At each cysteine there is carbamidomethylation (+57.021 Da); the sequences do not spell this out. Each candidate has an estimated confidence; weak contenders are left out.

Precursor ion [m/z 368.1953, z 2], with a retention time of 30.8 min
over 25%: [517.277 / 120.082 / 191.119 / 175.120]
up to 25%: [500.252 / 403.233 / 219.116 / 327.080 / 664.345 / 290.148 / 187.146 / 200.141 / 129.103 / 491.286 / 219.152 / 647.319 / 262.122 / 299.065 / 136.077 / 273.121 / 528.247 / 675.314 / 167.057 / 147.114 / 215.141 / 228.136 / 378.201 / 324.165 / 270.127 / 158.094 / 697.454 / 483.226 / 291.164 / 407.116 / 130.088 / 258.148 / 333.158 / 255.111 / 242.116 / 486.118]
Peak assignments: {"y1": 175.12, "y2": 290.15, "y3": 403.23, "y4": 517.28, "y5": 664.35, "b2": 219.12, "b3": 333.16, "y1-NH3": 158.09, "y2-NH3": 273.12, "y4-NH3": 500.25, "y5-NH3": 647.32, "y5-NH3 2+": 324.17, "a2": 191.12, "int(NI-CO)": 200.14, "int(NI)": 228.14, "int(FN)": 262.12, "immonium F": 120.08}
Putative peptide: AFNIDR
P(correct): 0.99
Alternatives: none
Modifications: none
Order not shown by the fragments: none

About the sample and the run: organism=Homo sapiens. For digestion, trypsin was used. Acquired with HCD fragmentation.